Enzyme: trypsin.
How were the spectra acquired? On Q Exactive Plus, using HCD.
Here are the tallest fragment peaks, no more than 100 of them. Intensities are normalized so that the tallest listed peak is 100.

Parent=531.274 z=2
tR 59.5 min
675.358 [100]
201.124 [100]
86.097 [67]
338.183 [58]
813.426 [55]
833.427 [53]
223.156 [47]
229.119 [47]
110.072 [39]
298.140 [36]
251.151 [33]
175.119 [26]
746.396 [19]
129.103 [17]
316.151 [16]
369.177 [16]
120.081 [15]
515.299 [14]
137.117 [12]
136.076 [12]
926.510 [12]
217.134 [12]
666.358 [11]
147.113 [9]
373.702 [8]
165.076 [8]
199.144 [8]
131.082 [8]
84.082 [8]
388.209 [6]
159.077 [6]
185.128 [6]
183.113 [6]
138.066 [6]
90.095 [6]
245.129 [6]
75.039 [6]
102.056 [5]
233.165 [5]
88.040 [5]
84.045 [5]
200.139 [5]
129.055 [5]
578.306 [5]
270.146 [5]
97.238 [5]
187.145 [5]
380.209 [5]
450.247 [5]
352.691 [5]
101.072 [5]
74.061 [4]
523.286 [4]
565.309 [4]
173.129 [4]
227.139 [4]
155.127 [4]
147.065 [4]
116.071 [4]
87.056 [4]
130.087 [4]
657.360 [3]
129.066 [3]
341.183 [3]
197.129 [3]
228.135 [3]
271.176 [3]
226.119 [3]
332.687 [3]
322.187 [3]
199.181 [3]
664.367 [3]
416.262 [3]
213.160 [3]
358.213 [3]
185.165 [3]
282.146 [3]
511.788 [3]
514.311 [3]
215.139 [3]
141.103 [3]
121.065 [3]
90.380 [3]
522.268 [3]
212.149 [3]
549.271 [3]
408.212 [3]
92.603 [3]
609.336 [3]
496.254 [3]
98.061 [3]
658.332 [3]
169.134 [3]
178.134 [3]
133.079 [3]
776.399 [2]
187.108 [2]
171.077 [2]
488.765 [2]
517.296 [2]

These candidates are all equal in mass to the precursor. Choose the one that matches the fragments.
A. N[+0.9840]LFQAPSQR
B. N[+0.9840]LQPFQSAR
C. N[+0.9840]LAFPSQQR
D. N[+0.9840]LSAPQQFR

Selected: D, N[+0.9840]LSAPQQFR.

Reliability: confident
Peaks accounted for: immonium Q-NH3 (84.045); immonium L/I (86.097); a1+ (88.040); immonium Q (101.072); immonium F (120.081); int(SA-CO) (131.082); int(SA) (159.077); y1+ (175.119); a2+ (201.124); int(PQ) (226.119); b2+ (229.119); b3-H2O+ (298.140); b3+ (316.151); y2+ (322.187); y5++ (338.183); b4-H2O+ (369.177); y6++ (373.702); y7-H2O++ (408.212); y3+ (450.247); precursor-H2O++ (522.268); y4+ (578.306); y5-NH3+ (658.332); y5+ (675.358); y6+ (746.396); y7+ (833.427)